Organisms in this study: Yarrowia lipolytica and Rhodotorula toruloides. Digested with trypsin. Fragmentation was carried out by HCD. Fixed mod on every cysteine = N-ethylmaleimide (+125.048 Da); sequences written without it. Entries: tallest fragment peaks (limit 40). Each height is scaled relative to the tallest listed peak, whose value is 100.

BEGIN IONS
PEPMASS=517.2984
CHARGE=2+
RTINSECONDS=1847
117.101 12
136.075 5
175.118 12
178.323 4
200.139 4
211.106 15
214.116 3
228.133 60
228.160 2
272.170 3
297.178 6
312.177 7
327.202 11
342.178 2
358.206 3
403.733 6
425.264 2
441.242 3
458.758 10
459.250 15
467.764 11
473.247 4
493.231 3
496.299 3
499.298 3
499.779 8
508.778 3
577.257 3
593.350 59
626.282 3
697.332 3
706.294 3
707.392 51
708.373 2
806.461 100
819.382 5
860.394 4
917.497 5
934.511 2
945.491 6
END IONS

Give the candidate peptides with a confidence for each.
{"VQVNPALHR": "high"}

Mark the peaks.
y1 175.118, y2 312.177, y3 425.264, y4 496.299, y5 593.350, y5 2+ 297.178, y6 707.392, y7 806.461, y7 2+ 403.733, y8 934.511, y8 2+ 467.764, b2 228.133, b3 327.202, b4 441.242, y8-NH3 917.497, y8-NH3 2+ 459.250, b2-NH3 211.106, a2 200.139, precursor-NH3 2+ 508.778, VN internal 214.116, QVN internal 342.178

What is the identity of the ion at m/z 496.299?
The ion y4 accounts for m/z 496.299: the last 4 residues (ALHR), charge 1+.

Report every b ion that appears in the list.
b2, b3 and b4.